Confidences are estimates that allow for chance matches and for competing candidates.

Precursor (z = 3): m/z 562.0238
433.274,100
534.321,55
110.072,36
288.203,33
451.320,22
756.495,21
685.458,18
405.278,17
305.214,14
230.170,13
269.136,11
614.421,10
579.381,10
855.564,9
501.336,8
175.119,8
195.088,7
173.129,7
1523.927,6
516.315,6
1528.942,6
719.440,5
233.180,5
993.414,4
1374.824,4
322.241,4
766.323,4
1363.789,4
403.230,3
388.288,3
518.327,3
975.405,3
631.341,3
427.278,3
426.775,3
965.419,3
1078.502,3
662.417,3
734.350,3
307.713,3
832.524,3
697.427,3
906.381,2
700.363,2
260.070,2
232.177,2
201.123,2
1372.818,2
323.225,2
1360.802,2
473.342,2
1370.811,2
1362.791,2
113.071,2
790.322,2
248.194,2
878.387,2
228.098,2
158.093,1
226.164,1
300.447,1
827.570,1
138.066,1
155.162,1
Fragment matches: y1(2+) = 226.164; cleaved tag = 305.214; b2(2+) = 426.775; b2(2+) M+1 = 427.278; y1 = 451.320; y3 = 662.417; y4 = 719.440; y5 = 832.524
Top hit: [TMTpro]-K[TMTpro]DIGPNK[TMTpro] (90%)
Error: -0.3 ppm
Cleavages seen: 4 of 6
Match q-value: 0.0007
Protein: Heat shock-related 70 kDa protein 2 (HSPA2, P54652)
Position in protein: 254-260
Organism: Homo sapiens
Order not shown by the fragments: K1-D2, P5-N6

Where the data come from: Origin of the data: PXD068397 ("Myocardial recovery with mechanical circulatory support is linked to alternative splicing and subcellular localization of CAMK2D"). The material is from Homo sapiens. The protein sample was treated with trypsin for digestion. The peptides were measured on Q Exactive HF-X. Peaks come from MaxQuant's processed lists, in which most multiply charged fragments are given as 1+.